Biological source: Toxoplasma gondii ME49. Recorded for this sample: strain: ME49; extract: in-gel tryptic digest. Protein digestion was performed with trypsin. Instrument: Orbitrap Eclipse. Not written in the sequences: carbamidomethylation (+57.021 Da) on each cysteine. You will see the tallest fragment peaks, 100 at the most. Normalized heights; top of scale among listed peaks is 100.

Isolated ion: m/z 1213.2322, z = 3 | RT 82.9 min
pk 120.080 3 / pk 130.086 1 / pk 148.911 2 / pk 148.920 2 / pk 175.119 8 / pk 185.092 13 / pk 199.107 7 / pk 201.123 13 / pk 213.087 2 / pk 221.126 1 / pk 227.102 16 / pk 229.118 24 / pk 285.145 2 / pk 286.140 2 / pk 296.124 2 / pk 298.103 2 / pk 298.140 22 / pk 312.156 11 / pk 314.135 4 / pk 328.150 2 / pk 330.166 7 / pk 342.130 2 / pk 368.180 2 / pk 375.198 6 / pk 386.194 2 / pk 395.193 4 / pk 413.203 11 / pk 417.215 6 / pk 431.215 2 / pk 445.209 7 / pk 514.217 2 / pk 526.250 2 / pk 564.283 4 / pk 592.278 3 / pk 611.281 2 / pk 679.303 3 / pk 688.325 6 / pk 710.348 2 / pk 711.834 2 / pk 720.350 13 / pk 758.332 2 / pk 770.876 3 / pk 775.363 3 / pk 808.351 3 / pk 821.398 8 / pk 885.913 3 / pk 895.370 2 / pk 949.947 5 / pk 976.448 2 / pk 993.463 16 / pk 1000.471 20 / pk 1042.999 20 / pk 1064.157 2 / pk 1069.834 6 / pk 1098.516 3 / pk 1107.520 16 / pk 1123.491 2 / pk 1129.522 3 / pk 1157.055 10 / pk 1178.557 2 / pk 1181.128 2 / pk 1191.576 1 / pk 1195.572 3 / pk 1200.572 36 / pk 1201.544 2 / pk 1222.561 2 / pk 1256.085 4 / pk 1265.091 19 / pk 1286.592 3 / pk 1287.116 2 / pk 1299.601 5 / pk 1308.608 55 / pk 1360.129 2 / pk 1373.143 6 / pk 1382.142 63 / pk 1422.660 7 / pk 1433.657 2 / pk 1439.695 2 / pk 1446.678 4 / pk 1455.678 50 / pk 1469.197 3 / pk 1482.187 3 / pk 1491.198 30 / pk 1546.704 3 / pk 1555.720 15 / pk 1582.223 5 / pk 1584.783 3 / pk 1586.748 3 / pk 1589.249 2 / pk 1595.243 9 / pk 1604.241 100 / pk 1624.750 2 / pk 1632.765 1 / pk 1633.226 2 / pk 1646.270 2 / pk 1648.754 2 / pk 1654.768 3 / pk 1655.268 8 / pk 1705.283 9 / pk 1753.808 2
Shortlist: {"VETTPEAFFSESVEVSQETTPGREPQSPSEAER": "99%"}
Theoretical neutral mass: 3636.6704 Da; Backbone bonds with an ion: 25 of 32; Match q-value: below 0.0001; Precursor neutral mass: 3636.675 Da; Residues the ladder does not order: V1-E2, P21-R23, P25-Q26, P28-E30, A31-E32
Assignments: 120.080 imm. F | 175.119 y1 | 185.092 int. SP | 199.107 int. TP | 201.123 a2 | 227.102 int. PE | 229.118 b2 | 296.124 int. PSE-H2O | 298.140 int. PEA | 312.156 b3-H2O | 314.135 int. PSE | 328.150 int. TPE | 330.166 b3 | 375.198 y3 | 413.203 b4-H2O | 431.215 b4 | 445.209 int. PEAF | 514.217 int. PSEAE | 592.278 int. PEAFF | 688.325 y6 | 711.834 y13-NH3 2+ | 720.350 y13 2+ | 758.332 y7-NH3 | 770.876 y14 2+ | 775.363 y7 | 821.398 y15 2+ | 885.913 y16 2+ | 949.947 y17 2+ | 993.463 y18 2+ | 1000.471 y9 | 1042.999 y19 2+ | 1098.516 y20-H2O 2+ | 1107.520 y20 2+ | 1129.522 y10 | 1157.055 y21 2+ | 1191.576 y22-H2O 2+ | 1200.572 y22 2+ | 1256.085 y23-H2O 2+ | 1265.091 y23 2+ | 1299.601 y24-H2O 2+ | 1308.608 y24 2+ | 1373.143 y25-H2O 2+ | 1382.142 y25 2+ | 1422.660 y13-NH3 | 1439.695 y13 | 1446.678 y26-H2O 2+ | 1455.678 y26 2+ | 1482.187 y27-H2O 2+ | 1491.198 y27 2+ | 1546.704 y28-H2O 2+ | 1555.720 y28 2+ | 1595.243 y29-H2O 2+ | 1604.241 y29 2+ | 1624.750 y15-NH3 | 1646.270 y30-NH3 2+ | 1654.768 y30 2+ | 1655.268 y30 2+ iso1 | 1705.283 y31 2+ | 1753.808 y16-NH3